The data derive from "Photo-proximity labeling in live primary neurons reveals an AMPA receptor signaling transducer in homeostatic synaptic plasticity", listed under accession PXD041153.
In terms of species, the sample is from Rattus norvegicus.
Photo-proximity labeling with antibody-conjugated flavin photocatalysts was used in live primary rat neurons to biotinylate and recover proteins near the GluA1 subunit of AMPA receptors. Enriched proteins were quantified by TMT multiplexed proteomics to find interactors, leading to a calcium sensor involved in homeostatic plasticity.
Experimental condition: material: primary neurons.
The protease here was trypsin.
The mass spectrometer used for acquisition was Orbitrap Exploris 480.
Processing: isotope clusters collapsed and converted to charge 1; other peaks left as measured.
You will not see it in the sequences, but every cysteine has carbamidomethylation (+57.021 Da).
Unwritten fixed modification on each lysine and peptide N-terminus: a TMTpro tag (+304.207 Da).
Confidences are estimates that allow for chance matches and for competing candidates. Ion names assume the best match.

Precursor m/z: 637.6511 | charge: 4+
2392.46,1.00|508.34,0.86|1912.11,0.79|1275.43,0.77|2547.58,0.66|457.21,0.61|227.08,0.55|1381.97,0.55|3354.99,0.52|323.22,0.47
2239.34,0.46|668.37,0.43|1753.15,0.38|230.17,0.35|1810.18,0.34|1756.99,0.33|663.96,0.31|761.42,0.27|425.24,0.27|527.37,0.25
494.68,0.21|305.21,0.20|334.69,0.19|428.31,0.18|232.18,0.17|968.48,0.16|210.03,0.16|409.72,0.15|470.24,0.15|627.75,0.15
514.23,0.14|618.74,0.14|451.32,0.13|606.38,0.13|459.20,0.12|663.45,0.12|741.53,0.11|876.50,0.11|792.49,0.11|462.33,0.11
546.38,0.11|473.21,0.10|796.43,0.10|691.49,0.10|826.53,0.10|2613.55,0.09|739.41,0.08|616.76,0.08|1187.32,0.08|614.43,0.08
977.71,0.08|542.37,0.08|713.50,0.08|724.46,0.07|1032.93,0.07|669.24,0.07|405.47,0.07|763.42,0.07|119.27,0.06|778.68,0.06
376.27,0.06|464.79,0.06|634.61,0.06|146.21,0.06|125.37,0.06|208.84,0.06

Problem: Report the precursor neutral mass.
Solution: First m/z − 1.00728, then × 4: 2546.575 Da.

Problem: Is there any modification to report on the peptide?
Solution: Nope.

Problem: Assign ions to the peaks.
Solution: {"y2": 508.34, "p": 2547.58, "b4": 1381.97, "y3": 668.37, "b6^3+": 527.37, "whole tag": 305.21, "y3^2+": 334.69, "b3^3+": 428.31, "y7": 968.48, "y1": 451.32, "b7^3+": 546.38, "y5": 796.43, "b4^2+": 691.49, "y4": 739.41}

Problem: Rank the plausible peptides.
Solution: KKLVVVGDGACGK (secure, 99%)

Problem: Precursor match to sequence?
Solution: By calculation the m/z is 637.6504, which means an error of +1.1 ppm.

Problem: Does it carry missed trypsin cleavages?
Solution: Number missed: 2, directly after K1 and K2.

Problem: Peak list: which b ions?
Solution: b3, b4, b6 and b7.

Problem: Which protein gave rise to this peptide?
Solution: Rho-related GTP-binding protein RhoB (Rhob, P62747), residues 6 to 18.